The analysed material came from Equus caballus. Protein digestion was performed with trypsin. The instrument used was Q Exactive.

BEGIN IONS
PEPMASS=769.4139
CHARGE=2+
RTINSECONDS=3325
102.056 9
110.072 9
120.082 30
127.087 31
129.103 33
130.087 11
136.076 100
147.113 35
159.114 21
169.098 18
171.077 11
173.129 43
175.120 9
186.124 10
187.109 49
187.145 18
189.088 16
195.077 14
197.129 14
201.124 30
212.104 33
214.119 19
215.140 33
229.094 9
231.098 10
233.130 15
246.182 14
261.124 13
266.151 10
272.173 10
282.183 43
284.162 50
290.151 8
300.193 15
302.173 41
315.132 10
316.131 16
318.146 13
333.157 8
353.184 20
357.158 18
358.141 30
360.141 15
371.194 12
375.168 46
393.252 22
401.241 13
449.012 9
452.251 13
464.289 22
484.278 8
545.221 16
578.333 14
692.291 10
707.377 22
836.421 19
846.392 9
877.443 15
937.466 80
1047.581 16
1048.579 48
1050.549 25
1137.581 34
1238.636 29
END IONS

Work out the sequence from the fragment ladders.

The precursor ion at m/z 769.4139 carries charge 2+, so its neutral mass is 1536.813 Da.

y ladder (C-terminus first), start = water + proton (19.018):
y1 147.113: +128.095 = K
y2 246.182: +99.069 = V
y3 393.252: +147.070 = F
y4 464.289: +71.037 = A
y5 578.333: +114.044 = N
y6 707.377: +129.044 = E
y7 836.421: +129.044 = E
y8 937.466: +101.045 = T
y9 1050.549: +113.083 = L/I
y10 1137.581: +87.032 = S
y11 1238.636: +101.055 = T
Last y -> MH+ (whole peptide): 299.18 = a gap, left open

Take a proton (1.007) as the start and read the b series from the N-terminus:
b2 187.109: +186.102 = a gap that fits S + V (order open)
b3 300.193: +113.084 = L/I
b4 401.241: +101.048 = T

Reading, N- to C-terminus: <186.102>LTSLTEENAFVK (unresolved stretches are given as masses). Leu and Ile weigh the same, so both are written L.

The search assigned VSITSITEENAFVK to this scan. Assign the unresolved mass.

Gap 186.102 -> VS (186.100)
The peptide's calculated mass is 1536.804 Da.

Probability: 99%
Identified fragments: Imm-E 102.06 | Imm-F 120.08 | y_1-H2O 129.10 | y_1-NH3 130.09 | y_1 147.11 | a_2 159.11 | b_2-H2O 169.10 | b_2 187.11 | y_2 246.18 | b_3-H2O 282.18 | internal-SIT-H2O 284.16 | b_3 300.19 | internal-SIT 302.17 | internal-ENA 315.13 | internal-NAF 333.16 | internal-TEE 360.14 | y_3 393.25 | b_4 401.24 | y_4 464.29 | y_5 578.33 | y_6 707.38 | y_7 836.42 | y_8 937.47 | y_9 1050.55 | y_10 1137.58 | y_11 1238.64